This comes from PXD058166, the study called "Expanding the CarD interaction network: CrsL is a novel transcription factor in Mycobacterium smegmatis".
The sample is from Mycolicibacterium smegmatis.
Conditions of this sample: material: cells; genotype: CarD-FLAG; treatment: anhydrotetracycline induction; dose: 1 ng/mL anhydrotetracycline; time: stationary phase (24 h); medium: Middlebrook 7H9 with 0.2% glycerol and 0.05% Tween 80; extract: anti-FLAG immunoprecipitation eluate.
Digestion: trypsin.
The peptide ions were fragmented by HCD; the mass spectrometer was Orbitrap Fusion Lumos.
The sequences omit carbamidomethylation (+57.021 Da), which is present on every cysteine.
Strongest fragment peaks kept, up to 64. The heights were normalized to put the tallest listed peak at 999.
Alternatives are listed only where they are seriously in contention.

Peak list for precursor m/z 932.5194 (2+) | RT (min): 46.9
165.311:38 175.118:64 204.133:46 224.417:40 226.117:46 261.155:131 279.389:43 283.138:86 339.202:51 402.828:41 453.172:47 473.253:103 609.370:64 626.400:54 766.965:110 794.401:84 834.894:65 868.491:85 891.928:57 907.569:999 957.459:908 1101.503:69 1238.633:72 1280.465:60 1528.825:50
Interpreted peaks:
y1: 175.118
y5: 626.400
y8: 907.569
y14 2+: 766.965
b9: 957.459
b12: 1238.633
y5-NH3: 609.370
int PQ: 226.117
int IPQ: 339.202
Match: ESDRVIAADPAIPQLLR (90%)
Modified residues: none
Calculated monoisotopic mass: 1863.0214 Da
Intensity explained: 69%
Bonds covered: 4 of 16
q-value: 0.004
Protein match: Nitrilase/cyanide hydratase and apolipoprotein N-acyltransferase (MSMEG_3347, A0QXL6)
Taxon: Mycolicibacterium smegmatis
Observed mass: 1863.024 Da
Order not shown by the fragments: E1-D3, R4-D9, P10-I12, P13-L16
Looks chimeric with: CLKAPILSDSSCKSAYPGQITSNM[Oxidation]FCAGYLEGGK, 4+, precursor 932.44. Ions: y2 204.133, y3 261.155, b4 473.253, y8 794.401, y10 1101.503